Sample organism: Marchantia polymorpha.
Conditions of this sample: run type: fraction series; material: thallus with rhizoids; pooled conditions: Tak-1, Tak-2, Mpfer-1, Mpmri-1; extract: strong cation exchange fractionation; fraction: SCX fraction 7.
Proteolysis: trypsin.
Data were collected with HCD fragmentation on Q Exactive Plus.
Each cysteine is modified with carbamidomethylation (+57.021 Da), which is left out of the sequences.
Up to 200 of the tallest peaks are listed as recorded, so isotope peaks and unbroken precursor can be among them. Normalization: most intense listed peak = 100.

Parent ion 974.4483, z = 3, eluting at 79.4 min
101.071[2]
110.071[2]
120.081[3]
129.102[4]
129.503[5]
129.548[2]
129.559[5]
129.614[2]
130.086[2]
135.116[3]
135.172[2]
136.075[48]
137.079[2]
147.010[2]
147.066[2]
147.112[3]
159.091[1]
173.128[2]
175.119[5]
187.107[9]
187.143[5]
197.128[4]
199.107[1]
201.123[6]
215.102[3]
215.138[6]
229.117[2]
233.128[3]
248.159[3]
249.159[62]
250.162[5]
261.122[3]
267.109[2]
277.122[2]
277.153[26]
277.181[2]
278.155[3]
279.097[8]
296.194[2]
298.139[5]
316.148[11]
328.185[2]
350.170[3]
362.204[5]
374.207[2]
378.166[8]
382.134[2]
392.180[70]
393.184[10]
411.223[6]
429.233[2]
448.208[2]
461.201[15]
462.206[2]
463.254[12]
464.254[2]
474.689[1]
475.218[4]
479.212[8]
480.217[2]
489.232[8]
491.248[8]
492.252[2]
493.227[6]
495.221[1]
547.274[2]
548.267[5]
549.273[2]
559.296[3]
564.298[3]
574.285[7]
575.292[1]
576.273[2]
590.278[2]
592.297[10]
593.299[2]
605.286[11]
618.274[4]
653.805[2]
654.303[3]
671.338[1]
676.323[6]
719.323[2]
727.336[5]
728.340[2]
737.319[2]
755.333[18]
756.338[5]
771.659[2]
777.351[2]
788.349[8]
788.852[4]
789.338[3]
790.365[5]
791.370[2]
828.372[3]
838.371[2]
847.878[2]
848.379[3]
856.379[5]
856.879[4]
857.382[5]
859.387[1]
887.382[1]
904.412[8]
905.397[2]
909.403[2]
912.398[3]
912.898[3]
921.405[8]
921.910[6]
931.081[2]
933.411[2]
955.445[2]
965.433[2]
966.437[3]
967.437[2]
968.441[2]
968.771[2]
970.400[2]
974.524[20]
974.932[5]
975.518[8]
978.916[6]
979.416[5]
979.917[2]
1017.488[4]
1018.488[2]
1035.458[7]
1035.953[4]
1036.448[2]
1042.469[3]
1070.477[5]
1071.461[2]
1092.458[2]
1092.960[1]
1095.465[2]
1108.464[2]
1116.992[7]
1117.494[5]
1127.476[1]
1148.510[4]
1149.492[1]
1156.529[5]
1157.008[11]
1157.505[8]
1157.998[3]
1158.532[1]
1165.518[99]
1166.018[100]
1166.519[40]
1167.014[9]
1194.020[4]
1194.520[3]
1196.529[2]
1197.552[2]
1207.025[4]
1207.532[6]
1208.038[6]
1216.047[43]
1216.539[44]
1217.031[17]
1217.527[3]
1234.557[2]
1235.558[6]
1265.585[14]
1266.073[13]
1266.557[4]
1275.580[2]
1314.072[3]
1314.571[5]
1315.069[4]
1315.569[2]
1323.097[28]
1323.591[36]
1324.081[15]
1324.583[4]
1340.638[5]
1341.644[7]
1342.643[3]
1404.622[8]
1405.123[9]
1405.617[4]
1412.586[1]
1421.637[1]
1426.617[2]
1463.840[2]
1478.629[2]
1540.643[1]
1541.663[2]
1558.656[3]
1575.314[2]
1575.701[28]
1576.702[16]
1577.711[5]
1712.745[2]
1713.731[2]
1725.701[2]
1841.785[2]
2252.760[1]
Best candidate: IYDVTPYLDEHPGGESMLNNAGGENTK
Certainty: 99%
Mods: none; Error: +1.6 ppm; Intensity explained: 78%; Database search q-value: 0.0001; Protein match: Cytochrome b5 heme-binding domain-containing protein (MARPO_0176s0003, A0A2R6W2E1); Protein positions: 78-104; Species: Marchantia polymorpha; Neutral mass: 2920.323 Da; Stretches of unproven order: P12-G13, G14-E15, S16-M17
Fragment matches: 110.07 [immonium H], 129.10 [y1-H2O+], 130.09 [y1-NH3+], 136.08 [immonium Y], 137.08 [immonium Y isotope], 147.11 [y1+], 173.13 [int VT-CO], 187.11 [int DV-CO], 199.11 [int TP], 201.12 [int VT], 215.10 [int DV], 229.12 [int LD], 233.13 [int PY-CO], 248.16 [y2+], 249.16 [a2+], 250.16 [a2+ isotope], 261.12 [int PY], 267.11 [int EH], 277.15 [b2+], 278.16 [b2+ isotope], 279.10 [int YD], 298.14 [int DVT-H2O], 316.15 [int DVT], 362.20 [y3+], 374.21 [int PYL], 378.17 [int YDV], 382.13 [int DEH], 392.18 [b3+], 393.18 [b3+ isotope], 463.25 [a4+], 464.25 [a4+ isotope], 479.21 [int YDVT], 480.22 [int YDVT isotope], 489.23 [int PYLD], 491.25 [b4+], 492.25 [b4+ isotope], 495.22 [int LDEH], 548.27 [y5+], 549.27 [y5+ isotope], 564.30 [a5+], 574.29 [b5-H2O+], 575.29 [b5-H2O+ isotope], 592.30 [b5+], 593.30 [b5+ isotope], 605.29 [y6+], 618.27 [int PYLDE], 671.34 [b6-H2O+], 676.32 [y7+], 755.33 [int PYLDEH], 756.34 [int PYLDEH isotope], 788.35 [y16++], 788.85 [y16++ isotope], 790.37 [y8+], 791.37 [y8+ isotope], 847.88 [y17-H2O++], 848.38 [y17-NH3++], 904.41 [y9+], 912.40 [y18-H2O++], 912.90 [y18-H2O++ isotope], 921.41 [y18++], 921.91 [y18++ isotope], 968.44 [precursor-H2O+++], 968.77 [precursor-H2O+++ isotope], 970.40 [y19-NH3++], 978.92 [y19++], 979.42 [y19++ isotope], 979.92 [y19++ 2nd isotope], 1017.49 [y10+], 1018.49 [y10+ isotope], 1035.46 [y20++], 1035.95 [y20++ isotope], 1036.45 [y20++ 2nd isotope], 1116.99 [y21++], 1117.49 [y21++ isotope], 1157.01 [y22-NH3++], 1157.51 [y22-NH3++ isotope], 1158.00 [y22-NH3++ 2nd isotope], 1165.52 [y22++], 1166.02 [y22++ isotope], 1166.52 [y22++ 2nd isotope], 1167.01 [y22++ 3rd isotope], 1207.03 [b23-H2O++], 1207.53 [b23-H2O++ isotope], 1208.04 [b23-H2O++ 2nd isotope], 1216.05 [b23++], 1216.54 [b23++ isotope], 1217.03 [b23++ 2nd isotope], 1217.53 [b23++ 3rd isotope], 1235.56 [y12+], 1265.59 [y24++], 1314.07 [y25-H2O++], 1314.57 [y25-NH3++], 1315.07 [y25-NH3++ isotope], 1315.57 [y25-NH3++ 2nd isotope], 1323.10 [y25++], 1323.59 [y25++ isotope], 1404.62 [y26++], 1405.12 [y26++ isotope], 1405.62 [y26++ 2nd isotope], 1421.64 [y14+], 1575.70 [y16+], 1576.70 [y16+ isotope], 1577.71 [y16+ 2nd isotope], 1712.75 [y17+], 1841.79 [y18+]